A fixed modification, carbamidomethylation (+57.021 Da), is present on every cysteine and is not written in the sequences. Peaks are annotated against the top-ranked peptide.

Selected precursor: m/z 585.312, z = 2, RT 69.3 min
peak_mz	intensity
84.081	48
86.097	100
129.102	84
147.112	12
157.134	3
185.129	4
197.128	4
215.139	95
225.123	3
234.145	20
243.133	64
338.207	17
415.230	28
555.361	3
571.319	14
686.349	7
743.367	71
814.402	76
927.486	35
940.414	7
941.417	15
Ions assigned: 84.08 = immonium K-NH3; 86.10 = immonium L/I; 129.10 = y1-H2O; 147.11 = y1; 157.13 = int. IA-CO; 185.13 = int. IA; 215.14 = a2; 225.12 = b2-H2O; 243.13 = b2; 338.21 = b3-H2O; 415.23 = y4; 571.32 = y6; 686.35 = y7; 743.37 = y8; 814.40 = y9; 927.49 = y10
Peptide candidates:
1. EIIAGN[+0.9840]GVGPNK, confident
Mods: deamidation on N6
Elemental formula: C50H84N14O18
Calculated monoisotopic mass: 1168.6088 Da
Matched intensity: 93%
Bond coverage: 7 of 11
Protein's organism: Pseudomonas putida

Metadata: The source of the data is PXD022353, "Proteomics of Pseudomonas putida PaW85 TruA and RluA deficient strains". Derived from Pseudomonas putida KT2440. Sample conditions: strain: PaW85 (KT2440 isogenic); material: whole cells; genotype: wild type; medium: M9 glucose + casamino acids; time: mid-log phase. Digestion of the proteins employed trypsin. Data were collected on LTQ Orbitrap XL.